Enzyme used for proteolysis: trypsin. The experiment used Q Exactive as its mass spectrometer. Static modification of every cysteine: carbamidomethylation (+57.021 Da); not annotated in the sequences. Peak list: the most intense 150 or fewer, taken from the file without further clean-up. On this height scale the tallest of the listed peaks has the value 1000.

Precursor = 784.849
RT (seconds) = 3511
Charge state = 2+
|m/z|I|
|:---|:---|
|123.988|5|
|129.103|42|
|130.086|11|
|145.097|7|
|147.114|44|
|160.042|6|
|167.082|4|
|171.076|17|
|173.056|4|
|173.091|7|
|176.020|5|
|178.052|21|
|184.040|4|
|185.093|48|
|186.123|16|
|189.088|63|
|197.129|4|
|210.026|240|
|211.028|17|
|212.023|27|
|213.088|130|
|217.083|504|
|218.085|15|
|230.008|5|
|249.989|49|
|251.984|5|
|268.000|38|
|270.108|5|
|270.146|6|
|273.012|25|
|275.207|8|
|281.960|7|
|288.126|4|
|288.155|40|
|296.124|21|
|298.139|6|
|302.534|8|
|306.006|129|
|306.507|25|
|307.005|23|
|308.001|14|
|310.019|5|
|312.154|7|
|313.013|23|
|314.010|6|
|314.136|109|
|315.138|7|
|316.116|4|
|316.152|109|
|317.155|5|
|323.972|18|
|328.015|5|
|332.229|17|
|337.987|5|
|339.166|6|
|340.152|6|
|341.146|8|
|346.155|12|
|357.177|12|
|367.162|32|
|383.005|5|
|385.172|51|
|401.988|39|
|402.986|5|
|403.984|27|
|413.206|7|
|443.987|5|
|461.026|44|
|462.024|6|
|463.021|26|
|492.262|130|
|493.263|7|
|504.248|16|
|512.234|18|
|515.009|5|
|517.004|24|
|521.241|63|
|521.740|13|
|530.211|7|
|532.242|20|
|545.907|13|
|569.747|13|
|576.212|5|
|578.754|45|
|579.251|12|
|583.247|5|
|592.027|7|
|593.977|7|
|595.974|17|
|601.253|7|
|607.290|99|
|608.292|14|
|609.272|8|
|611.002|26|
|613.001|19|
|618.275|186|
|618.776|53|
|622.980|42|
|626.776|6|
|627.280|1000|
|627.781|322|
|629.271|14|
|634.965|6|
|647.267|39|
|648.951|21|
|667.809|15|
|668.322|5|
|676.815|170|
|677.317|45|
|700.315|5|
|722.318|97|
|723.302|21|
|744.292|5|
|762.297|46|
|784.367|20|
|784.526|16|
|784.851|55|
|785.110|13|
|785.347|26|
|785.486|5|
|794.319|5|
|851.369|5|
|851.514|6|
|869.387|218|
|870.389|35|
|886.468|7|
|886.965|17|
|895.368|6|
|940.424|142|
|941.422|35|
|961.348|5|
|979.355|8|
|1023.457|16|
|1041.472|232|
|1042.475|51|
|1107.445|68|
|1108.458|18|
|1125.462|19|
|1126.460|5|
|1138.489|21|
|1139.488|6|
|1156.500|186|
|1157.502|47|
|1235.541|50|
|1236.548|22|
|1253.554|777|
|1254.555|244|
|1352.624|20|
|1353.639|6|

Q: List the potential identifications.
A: TDVPDTAFDDCGKK - 99%

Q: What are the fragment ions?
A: 129.103 -> y_1-18; 130.086 -> y_1-17; 145.097 -> int TA-28; 147.114 -> y_1; 173.091 -> int TA; 185.093 -> int PD-28; 186.123 -> int GK; 189.088 -> a_2; 197.129 -> int VP; 213.088 -> int PD; 217.083 -> b_2; 218.085 -> b_2 M+1; 275.207 -> y_2; 288.155 -> a_3; 296.124 -> int PDT-18; 298.139 -> b_3-18; 314.136 -> int PDT; 315.138 -> int PDT M+1; 316.152 -> b_3; 317.155 -> b_3 M+1; 332.229 -> y_3; 346.155 -> int CGK; 385.172 -> int PDTA; 413.206 -> b_4; 492.262 -> y_4; 493.263 -> y_4 M+1; 512.234 -> y_9-18^2+; 521.241 -> y_9^2+; 521.740 -> y_9^2+ M+1; 532.242 -> int PDTAF; 569.747 -> y_10-18^2+; 578.754 -> y_10^2+; 579.251 -> y_10^2+ M+1; 607.290 -> y_5; 608.292 -> y_5 M+1; 618.275 -> y_11-18^2+; 618.776 -> y_11-18^2+ M+1; 627.280 -> y_11^2+; 627.781 -> y_11^2+ M+1; 647.267 -> int PDTAFD; 667.809 -> y_12-18^2+; 676.815 -> y_12^2+; 677.317 -> y_12^2+ M+1; 700.315 -> b_7; 722.318 -> y_6; 784.851 -> parent^2+; 785.347 -> parent^2+ M+1; 851.369 -> y_7-18; 869.387 -> y_7; 870.389 -> y_7 M+1; 940.424 -> y_8; 941.422 -> y_8 M+1; 1023.457 -> y_9-18; 1041.472 -> y_9; 1042.475 -> y_9 M+1; 1138.489 -> y_10-18; 1139.488 -> y_10-18 M+1; 1156.500 -> y_10; 1157.502 -> y_10 M+1; 1235.541 -> y_11-18; 1236.548 -> y_11-18 M+1; 1253.554 -> y_11; 1254.555 -> y_11 M+1; 1352.624 -> y_12

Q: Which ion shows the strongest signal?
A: The peak at m/z 627.280 is y_11^2+: the last 11 residues (PDTAFDDCGKK), charge 2+.

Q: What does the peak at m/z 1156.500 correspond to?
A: m/z: 1156.500 | Ion: y_10 | Description: the last 10 residues (DTAFDDCGKK), charge 1+